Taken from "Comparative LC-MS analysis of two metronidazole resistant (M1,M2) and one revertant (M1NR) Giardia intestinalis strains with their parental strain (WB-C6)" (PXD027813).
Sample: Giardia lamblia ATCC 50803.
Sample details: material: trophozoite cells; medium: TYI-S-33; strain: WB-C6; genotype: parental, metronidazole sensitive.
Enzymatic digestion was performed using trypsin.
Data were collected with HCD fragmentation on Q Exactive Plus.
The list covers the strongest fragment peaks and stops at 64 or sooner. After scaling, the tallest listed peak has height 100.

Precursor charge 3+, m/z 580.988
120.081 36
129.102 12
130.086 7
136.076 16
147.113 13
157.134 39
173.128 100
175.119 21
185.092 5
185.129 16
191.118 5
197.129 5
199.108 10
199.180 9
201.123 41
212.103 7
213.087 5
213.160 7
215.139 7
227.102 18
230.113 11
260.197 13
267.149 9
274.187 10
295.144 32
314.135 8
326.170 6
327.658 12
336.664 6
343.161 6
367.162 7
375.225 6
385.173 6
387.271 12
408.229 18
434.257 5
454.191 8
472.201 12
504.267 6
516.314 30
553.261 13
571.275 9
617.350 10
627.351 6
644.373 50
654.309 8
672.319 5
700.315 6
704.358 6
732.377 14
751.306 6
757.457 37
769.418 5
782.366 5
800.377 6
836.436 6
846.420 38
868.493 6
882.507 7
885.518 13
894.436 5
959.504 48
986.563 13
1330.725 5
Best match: ALPESASVTQLQELVR
Chance of being right: 99%
PTMs: none | Theoretical neutral mass: 1739.9418 Da | Explained intensity: 32% | Backbone bonds with an ion: 10 of 15 | Measured neutral mass: 1739.942 Da | Residues the ladder does not order: A1-L2, P3-E4, S5-V8
Explained peaks:
120.081 36 unknown
129.102 12 unknown
130.086 7 unknown
136.076 16 unknown
147.113 13 unknown
157.134 39 a2
173.128 100 unknown
175.119 21 y1
185.092 5 unknown
185.129 16 b2
191.118 5 unknown
197.129 5 unknown
199.108 10 unknown
199.180 9 unknown
201.123 41 unknown
212.103 7 unknown
213.087 5 unknown
213.160 7 unknown
215.139 7 unknown
227.102 18 unknown
230.113 11 unknown
260.197 13 unknown
267.149 9 unknown
274.187 10 y2
295.144 32 unknown
314.135 8 internal PES
326.170 6 unknown
327.658 12 unknown
336.664 6 unknown
343.161 6 unknown
367.162 7 unknown
375.225 6 unknown
385.173 6 internal PESA
387.271 12 y3
408.229 18 unknown
434.257 5 y7-H2O^2+
454.191 8 unknown
472.201 12 internal PESAS
504.267 6 unknown
516.314 30 y4
553.261 13 unknown
571.275 9 internal PESASV
617.350 10 unknown
627.351 6 y5-NH3
644.373 50 y5
654.309 8 unknown
672.319 5 unknown
700.315 6 unknown
704.358 6 unknown
732.377 14 unknown
751.306 6 unknown
757.457 37 y6
769.418 5 unknown
782.366 5 unknown
800.377 6 unknown
836.436 6 unknown
846.420 38 unknown
868.493 6 y7-NH3
882.507 7 unknown
885.518 13 y7
894.436 5 unknown
959.504 48 unknown
986.563 13 y8
1330.725 5 y12
Probably mixed in: SIINDLEDLK/2 at m/z 580.31, with 147.113 is y1; 201.123 is b2; 260.197 is y2; 375.225 is y3; 504.267 is y4; 617.350 is y5; 732.377 is y6; 846.420 is y7; 959.504 is y8